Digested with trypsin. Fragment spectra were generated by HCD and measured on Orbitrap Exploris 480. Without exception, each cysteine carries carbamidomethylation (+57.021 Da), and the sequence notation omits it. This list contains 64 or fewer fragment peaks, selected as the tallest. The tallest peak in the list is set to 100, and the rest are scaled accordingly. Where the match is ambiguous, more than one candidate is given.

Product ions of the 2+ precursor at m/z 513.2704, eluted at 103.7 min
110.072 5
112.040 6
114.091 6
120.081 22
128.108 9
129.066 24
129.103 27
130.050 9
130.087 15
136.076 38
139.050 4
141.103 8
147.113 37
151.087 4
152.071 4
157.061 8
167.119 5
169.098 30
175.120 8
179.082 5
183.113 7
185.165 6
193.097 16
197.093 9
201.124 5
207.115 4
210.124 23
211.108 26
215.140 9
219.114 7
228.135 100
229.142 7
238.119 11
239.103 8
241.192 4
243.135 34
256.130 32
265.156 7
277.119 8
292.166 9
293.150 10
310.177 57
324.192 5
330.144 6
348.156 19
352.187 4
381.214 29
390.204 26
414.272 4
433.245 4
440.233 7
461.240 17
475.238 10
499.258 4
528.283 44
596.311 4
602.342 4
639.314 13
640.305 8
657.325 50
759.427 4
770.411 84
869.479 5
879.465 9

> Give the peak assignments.
y1+ +K at 147.113, y2+ +Y at 310.177, y3+ +A at 381.214, y4+ +F at 528.283, y5+ +E at 657.325, y6+ +L at 770.411, y7+ +V at 869.479, b1+ +(+42.01)-N at 157.061, b2+ +V at 256.130, y1-H2O+ at 129.103, y1-NH3+ at 130.087, y2-H2O+ at 292.166, y2-NH3+ at 293.150, y5-H2O+ at 639.314, y5-NH3+ at 640.305, b2-H2O+ at 238.119, b2-NH3+ at 239.103, b3-NH3+ at 352.187, a1+ at 129.066, a2+ at 228.135, int LE-CO at 215.140, int FA at 219.114, int LE at 243.135, int EF at 277.119, int EFA-H2O at 330.144, int EFA at 348.156, int LEF at 390.204, int LEFA at 461.240, immonium F at 120.081, immonium Y at 136.076

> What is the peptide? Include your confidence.
(+42.01)-NVLEFAYK 85%